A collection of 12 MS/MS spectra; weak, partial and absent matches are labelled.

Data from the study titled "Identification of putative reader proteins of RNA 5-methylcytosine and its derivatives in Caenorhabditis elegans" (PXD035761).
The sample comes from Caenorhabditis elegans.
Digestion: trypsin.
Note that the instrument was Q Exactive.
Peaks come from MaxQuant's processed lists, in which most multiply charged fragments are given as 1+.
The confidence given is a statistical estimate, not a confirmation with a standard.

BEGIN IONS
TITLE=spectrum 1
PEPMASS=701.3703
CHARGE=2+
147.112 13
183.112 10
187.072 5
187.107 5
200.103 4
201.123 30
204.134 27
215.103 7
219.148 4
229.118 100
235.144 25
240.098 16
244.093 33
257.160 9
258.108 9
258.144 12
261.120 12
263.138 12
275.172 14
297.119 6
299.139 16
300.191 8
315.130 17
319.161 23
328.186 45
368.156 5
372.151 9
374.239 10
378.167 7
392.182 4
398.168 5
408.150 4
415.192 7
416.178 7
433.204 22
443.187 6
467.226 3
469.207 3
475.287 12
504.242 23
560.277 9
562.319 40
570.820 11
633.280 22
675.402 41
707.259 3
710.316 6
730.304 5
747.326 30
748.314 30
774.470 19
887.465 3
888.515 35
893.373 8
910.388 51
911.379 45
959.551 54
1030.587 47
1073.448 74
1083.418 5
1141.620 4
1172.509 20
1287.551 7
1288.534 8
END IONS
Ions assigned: y1 = 147.112 | y2 = 275.172 | y3 = 374.239 | y4 = 475.287 | y5 = 562.319 | y6 = 675.402 | y7 = 774.470 | y8 = 888.515 | y9 = 959.551 | y10 = 1030.587 | b3 = 244.093 | b4 = 372.151 | b5 = 443.187 | y2-H2O = 257.160 | y2-NH3 = 258.144 | y11-NH3 = 1141.620 | y11-H2O(2+) = 570.820 | b8-NH3 = 710.316 | a5 = 415.192 | internal GEQ-H2O = 297.119 | internal VLS = 300.191 | internal GEQ = 315.130
Proposed sequence: GGEQAANVLSTVQK (99%)

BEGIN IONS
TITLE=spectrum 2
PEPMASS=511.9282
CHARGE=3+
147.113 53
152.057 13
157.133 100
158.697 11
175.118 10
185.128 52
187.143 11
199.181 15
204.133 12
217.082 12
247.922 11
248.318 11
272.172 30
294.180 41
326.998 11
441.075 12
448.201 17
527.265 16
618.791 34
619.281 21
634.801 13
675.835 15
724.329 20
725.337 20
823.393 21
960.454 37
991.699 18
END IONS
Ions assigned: y1 = 147.113 | y2 = 294.180 | y6 = 724.329 | y7 = 823.393 | y8 = 960.454 | y10(2+) = 618.791 | b2 = 185.128 | a2 = 157.133 | internal IFEH = 527.265
Proposed sequence: ALIFEHVNNSDFK (99%)

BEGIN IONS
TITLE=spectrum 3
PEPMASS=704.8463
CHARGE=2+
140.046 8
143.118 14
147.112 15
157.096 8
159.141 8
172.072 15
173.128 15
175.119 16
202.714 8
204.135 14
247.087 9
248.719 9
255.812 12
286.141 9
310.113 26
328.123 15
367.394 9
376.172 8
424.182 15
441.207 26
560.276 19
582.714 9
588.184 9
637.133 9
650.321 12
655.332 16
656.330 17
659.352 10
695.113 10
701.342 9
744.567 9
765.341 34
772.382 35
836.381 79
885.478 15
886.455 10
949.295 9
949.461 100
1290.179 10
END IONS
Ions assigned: y1 = 147.112 | y2 = 204.135 | y6 = 650.321 | y7 = 765.341 | y8 = 836.381 | y9 = 949.461 | b2 = 172.072 | y7-CH4SO = 701.342 | y8-CH4SO = 772.382 | b4-H2O = 328.123 | b5-H2O = 441.207
Proposed sequence: GNSSILADEM[Oxidation]GLGK with an M+1 precursor (99%)

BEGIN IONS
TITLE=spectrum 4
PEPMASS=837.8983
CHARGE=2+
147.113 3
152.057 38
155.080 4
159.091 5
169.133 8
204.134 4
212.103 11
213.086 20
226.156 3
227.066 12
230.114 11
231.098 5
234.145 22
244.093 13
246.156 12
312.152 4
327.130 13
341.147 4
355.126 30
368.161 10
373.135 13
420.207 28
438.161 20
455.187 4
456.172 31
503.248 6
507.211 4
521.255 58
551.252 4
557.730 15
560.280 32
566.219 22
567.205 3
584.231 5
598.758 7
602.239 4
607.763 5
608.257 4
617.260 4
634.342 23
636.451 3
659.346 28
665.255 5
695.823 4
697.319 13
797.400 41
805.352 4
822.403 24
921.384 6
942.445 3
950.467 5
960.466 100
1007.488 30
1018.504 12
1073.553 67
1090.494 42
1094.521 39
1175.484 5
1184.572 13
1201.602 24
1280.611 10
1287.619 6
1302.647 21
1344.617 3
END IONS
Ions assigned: y1 = 147.113 | y2 = 234.145 | y4 = 420.207 | y5 = 521.255 | y6 = 634.342 | y7 = 797.400 | y8 = 960.466 | y9 = 1073.553 | y10 = 1201.602 | y11 = 1302.647 | b2 = 244.093 | b3 = 373.135 | b5 = 602.239 | y5-H2O = 503.248 | y8-H2O = 942.445 | y10-NH3 = 1184.572 | b2-NH3 = 227.066 | b3-H2O = 355.126 | b4-H2O = 456.172 | b5-H2O = 584.231 | b6-H2O = 697.319 | internal TQ-H2O = 212.103 | internal Q[Deamidated]T-H2O = 213.086 | internal TQ = 230.114 | internal Q[Deamidated]T = 231.098
Proposed sequence: ENQ[Deamidated]TQIYYITGESK (55%) / EN[Deamidated]QTQIYYITGESK (45%)
Same sequence; the site is what is uncertain.

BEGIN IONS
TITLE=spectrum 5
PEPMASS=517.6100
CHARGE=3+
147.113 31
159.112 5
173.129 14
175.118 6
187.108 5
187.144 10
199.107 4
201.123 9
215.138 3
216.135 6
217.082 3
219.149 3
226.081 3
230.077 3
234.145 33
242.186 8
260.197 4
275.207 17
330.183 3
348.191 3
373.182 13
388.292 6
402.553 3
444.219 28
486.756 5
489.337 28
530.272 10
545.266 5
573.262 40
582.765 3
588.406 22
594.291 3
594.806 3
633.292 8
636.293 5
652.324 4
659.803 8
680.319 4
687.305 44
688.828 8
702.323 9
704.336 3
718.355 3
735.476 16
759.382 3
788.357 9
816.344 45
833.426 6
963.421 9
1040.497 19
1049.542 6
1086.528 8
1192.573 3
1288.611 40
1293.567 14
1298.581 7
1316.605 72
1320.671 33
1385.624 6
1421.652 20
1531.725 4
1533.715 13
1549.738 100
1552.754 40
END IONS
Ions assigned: y1 = 147.113 | y2 = 275.207 | y3 = 388.292 | y4 = 489.337 | y5 = 588.406 | y6 = 735.476 | b3 = 373.182 | b4 = 444.219 | b5 = 573.262 | b6 = 687.305 | b7 = 816.344 | b8 = 963.421 | a5 = 545.266 | a7 = 788.357 | internal FVT-H2O = 330.183 | internal FVT = 348.191
Proposed sequence: RTN[Deamidated]AENEFVTIKK (90%)

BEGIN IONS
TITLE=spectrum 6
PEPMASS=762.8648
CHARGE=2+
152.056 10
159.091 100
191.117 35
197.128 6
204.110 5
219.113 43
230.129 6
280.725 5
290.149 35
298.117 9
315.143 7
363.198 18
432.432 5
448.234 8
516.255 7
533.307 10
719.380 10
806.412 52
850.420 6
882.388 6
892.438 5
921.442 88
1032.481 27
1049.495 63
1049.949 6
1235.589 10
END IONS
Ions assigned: y3 = 363.198 | y5 = 533.307 | y6 = 719.380 | y7 = 806.412 | y8 = 921.442 | y9 = 1049.495 | y10 = 1235.589 | b2 = 219.113 | b3 = 290.149 | y9-NH3 = 1032.481 | y9-H2O(2+) = 516.255 | a2 = 191.117 | internal WQ = 315.143 | immonium W = 159.091
Proposed sequence: AFAWQN[Deamidated]SWGLSTR (99%)

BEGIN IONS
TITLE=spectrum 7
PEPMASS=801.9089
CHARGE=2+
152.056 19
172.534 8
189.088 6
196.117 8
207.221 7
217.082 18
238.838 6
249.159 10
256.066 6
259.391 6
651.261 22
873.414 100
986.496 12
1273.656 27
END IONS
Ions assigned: y7 = 873.414 | y8 = 986.496 | y11 = 1273.656 | b2 = 217.082 | a2 = 189.088
Proposed sequence: TDLSSILPEELEEK (90%)

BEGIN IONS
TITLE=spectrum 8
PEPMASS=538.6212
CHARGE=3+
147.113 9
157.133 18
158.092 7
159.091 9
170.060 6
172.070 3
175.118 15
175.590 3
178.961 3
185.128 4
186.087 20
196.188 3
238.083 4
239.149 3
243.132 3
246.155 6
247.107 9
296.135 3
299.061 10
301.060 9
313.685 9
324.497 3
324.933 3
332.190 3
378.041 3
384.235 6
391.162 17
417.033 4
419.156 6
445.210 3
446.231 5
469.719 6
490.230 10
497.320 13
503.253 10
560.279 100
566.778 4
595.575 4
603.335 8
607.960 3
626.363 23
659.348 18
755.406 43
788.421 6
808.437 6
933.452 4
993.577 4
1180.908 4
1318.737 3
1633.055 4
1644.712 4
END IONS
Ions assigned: y1 = 147.113 | y5 = 603.335 | y7 = 788.421 | b3 = 384.235 | b4 = 497.320 | b5 = 626.363 | b5(2+) = 313.685 | b6 = 755.406 | b7-H2O = 808.437
Proposed sequence: [Carbamidomethyl]-VRALEEANADLEVK (70%) / something unlisted (30%)

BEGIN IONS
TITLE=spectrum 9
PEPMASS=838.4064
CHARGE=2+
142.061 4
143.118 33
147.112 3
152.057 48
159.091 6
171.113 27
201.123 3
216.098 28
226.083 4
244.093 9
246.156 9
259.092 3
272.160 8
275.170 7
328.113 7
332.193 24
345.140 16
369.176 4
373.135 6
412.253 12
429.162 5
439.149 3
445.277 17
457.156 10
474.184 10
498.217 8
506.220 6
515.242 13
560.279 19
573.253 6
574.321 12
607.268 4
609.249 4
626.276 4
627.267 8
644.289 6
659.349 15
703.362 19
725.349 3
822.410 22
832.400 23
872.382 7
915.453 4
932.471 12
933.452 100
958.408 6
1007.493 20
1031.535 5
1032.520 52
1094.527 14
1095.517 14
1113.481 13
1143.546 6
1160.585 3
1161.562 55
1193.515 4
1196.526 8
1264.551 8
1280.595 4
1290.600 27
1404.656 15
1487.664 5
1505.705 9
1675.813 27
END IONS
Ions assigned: y1 = 147.112 | y3 = 275.170 | y4 = 332.193 | y5 = 445.277 | y6 = 574.321 | y7 = 703.362 | y8 = 832.400 | y9 = 933.452 | y10 = 1032.520 | y11 = 1161.562 | y12 = 1290.600 | y13 = 1404.656 | y14 = 1505.705 | b2 = 171.113 | b3 = 272.160 | b5 = 515.242 | b6 = 644.289 | y2-NH3 = 201.123 | y11-H2O = 1143.546 | b4-NH3 = 369.176 | b5-NH3 = 498.217 | b6-H2O = 626.276 | b6-NH3 = 627.267 | b7-H2O = 725.349 | a2 = 143.118 | internal TN = 216.098 | internal NE-H2O = 226.083 | internal NE = 244.093 | internal EE = 259.092 | internal TNE = 345.140 | internal NEE = 373.135 | internal TNEE = 474.184
Proposed sequence: AVTNEEVTQ[Deamidated]EELGGAK (99%)

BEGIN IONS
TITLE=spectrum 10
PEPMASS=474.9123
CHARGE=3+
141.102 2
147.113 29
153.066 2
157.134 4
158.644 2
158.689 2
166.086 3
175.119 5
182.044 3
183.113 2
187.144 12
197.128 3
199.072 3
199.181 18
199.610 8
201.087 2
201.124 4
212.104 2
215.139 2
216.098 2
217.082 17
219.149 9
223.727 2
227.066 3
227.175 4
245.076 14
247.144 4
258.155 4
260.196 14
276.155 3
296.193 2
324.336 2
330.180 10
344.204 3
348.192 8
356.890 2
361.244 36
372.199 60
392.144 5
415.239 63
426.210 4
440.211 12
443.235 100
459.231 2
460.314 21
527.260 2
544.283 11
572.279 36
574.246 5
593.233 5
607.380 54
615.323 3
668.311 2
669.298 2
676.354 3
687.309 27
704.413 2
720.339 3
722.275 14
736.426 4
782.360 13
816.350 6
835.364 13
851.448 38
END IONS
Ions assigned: y1 = 147.113 | y2 = 260.196 | y3 = 361.244 | y4 = 460.314 | y5 = 607.380 | y6 = 736.426 | y7 = 851.448 | b2 = 258.155 | b3 = 372.199 | b4 = 443.235 | b5 = 572.279 | b6 = 687.309 | b7 = 816.350 | b4-NH3 = 426.210 | b6-H2O = 669.298 | a3 = 344.204 | a4 = 415.239 | a5 = 544.283 | internal VT-H2O = 183.113 | internal TI-CO = 187.144 | internal TI-H2O = 197.128 | internal AE = 201.087 | internal VT = 201.124 | internal TI = 215.139 | internal TN = 216.098 | internal EN[Deamidated]-CO = 217.082 | internal FV-CO = 219.149 | internal EN[Deamidated]-H2O = 227.066 | internal EN[Deamidated] = 245.076 | internal FV = 247.144 | internal FVT-H2O = 330.180 | internal FVT = 348.192 | internal N[Deamidated]EF = 392.144
Proposed sequence: RTNAEN[Deamidated]EFVTIK (99%)

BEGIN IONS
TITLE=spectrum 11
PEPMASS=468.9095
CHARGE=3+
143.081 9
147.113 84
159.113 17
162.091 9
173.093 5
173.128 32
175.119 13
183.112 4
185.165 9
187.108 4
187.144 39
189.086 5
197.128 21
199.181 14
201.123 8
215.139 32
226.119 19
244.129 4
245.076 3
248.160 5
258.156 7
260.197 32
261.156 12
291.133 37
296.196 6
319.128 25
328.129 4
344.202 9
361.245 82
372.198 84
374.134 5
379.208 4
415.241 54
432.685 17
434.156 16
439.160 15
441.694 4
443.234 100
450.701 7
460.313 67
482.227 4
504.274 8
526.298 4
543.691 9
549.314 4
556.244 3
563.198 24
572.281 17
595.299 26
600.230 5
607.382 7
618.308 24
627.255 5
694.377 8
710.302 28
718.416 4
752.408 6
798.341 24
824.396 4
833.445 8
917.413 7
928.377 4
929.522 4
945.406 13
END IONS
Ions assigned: y1 = 147.113 | y2 = 260.197 | y3 = 361.245 | y4 = 460.313 | y5 = 607.382 | y7 = 833.445 | b2 = 258.156 | b3 = 372.198 | b4 = 443.234 | b5 = 572.281 | b7 = 798.341 | b8 = 945.406 | y6-H2O = 718.416 | b8-NH3 = 928.377 | a3 = 344.202 | a4 = 415.241 | a8 = 917.413 | internal VT-CO = 173.128 | internal VT-H2O = 183.112 | internal TI-CO = 187.144 | internal TI-H2O = 197.128 | internal VT = 201.123 | internal TI = 215.139 | internal N[Ammonia-loss]EF = 374.134
Proposed sequence: RTNAEN[Ammonia-loss]EFVTIK (75%) / something unlisted (25%)

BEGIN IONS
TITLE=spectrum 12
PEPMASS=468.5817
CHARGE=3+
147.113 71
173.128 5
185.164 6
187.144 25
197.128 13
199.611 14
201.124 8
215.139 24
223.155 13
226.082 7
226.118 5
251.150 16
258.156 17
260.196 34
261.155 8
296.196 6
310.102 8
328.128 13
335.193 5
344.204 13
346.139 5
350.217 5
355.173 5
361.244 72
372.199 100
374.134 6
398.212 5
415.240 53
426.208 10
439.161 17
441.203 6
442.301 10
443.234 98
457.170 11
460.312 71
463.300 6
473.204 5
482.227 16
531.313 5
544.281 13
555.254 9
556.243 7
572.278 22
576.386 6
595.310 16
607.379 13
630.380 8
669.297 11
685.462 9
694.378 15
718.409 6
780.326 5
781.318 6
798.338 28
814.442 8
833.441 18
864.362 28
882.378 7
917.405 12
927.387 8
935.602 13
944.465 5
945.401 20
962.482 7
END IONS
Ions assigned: y1 = 147.113 | y2 = 260.196 | y3 = 361.244 | y4 = 460.312 | y5 = 607.379 | y6 = 718.409 | b2 = 258.156 | b3 = 372.199 | b4 = 443.234 | b5 = 572.278 | y4-H2O = 442.301 | y7-H2O = 814.442 | y8-NH3 = 944.465 | b3-NH3 = 355.173 | b4-NH3 = 426.208 | b5-NH3 = 555.254 | b6-NH3 = 669.297 | b7-NH3 = 780.326 | b8-NH3 = 927.387 | a3 = 344.204 | a4 = 415.240 | a5 = 544.281 | internal VT-CO = 173.128 | internal TI-CO = 187.144 | internal TI-H2O = 197.128 | internal VT = 201.124 | internal TI = 215.139 | internal NE[Dehydrated] = 226.082
Proposed sequence: RTNAENE[Dehydrated]FVTIK (90%)